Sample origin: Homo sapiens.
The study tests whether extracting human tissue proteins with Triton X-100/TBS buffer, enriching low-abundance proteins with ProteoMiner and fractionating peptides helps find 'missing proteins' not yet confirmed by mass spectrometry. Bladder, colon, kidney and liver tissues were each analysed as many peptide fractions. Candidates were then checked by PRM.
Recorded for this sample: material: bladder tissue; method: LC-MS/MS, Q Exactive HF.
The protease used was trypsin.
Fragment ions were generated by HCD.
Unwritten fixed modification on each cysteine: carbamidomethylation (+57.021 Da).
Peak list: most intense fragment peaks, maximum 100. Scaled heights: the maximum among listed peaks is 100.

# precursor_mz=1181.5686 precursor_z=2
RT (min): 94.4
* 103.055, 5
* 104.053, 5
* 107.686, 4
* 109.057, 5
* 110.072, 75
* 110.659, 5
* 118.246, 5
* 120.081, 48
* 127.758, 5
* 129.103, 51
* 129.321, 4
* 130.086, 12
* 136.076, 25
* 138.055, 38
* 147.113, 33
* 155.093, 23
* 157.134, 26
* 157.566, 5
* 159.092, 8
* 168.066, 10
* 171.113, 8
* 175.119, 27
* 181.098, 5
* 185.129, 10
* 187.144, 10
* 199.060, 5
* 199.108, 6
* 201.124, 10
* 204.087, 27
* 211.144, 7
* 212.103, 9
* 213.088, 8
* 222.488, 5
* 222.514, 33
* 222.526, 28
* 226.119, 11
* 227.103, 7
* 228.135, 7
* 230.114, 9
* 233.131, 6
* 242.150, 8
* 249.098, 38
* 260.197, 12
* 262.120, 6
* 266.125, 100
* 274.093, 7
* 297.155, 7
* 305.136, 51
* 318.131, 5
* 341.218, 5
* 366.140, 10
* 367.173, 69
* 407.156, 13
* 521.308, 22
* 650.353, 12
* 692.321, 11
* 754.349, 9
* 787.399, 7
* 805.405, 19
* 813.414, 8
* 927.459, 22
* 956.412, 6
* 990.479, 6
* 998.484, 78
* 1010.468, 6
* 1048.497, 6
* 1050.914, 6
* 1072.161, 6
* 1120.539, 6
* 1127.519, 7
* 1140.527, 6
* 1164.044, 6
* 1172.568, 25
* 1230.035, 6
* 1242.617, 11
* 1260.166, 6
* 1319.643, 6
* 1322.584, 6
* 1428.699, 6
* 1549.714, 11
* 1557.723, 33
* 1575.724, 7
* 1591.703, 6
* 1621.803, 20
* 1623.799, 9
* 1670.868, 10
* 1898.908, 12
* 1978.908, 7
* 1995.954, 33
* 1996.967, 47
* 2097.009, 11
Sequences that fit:
1. HQTPPMIGEEAMINYENFLK (almost certain)
Molecular formula: C105H160N26O32S2
Theoretical neutral mass: 2361.1133 Da
Protein: Serine/threonine-protein phosphatase 2A regulatory subunit B'' subunit gamma (PPP2R3C, Q969Q6)
Residues: 106-125
Species: Homo sapiens
Neutral mass: 2361.123 Da
Residues the ladder does not order: H1-Q2, P5-M6, G8-E10, A11-M12, N17-F18
Interpreted peaks:
* 266.125 = b2
* 998.484 = y17++
* 110.072 = imm H
* 367.173 = b3
* 129.103 = y1-H2O
* 120.081 = imm F
* 1996.967 = y17 M+1
* 249.098 = b2-NH3
* 147.113 = y1
* 1995.954 = y17
* 1557.723 = y13
* 136.076 = imm Y
* 1172.568 = p-H2O++
* 927.459 = y7
* 521.308 = y4
* 805.405 = b7
* 407.156 = internal NYE
* 260.197 = y2
* 650.353 = y5
* 130.086 = y1-NH3
* 1898.908 = y16
* 1242.617 = y10
* 2097.009 = y18
* 1549.714 = b14
* 692.321 = b6
* 230.114 = internal QT
* 212.103 = internal QT-H2O
* 813.414 = y6
* 171.113 = internal IG
* 787.399 = b7-H2O
* 228.135 = internal IN
* 262.120 = internal NF
* 199.108 = internal TP
* 1322.584 = b12
* 104.053 = imm M
* 181.098 = internal TP-H2O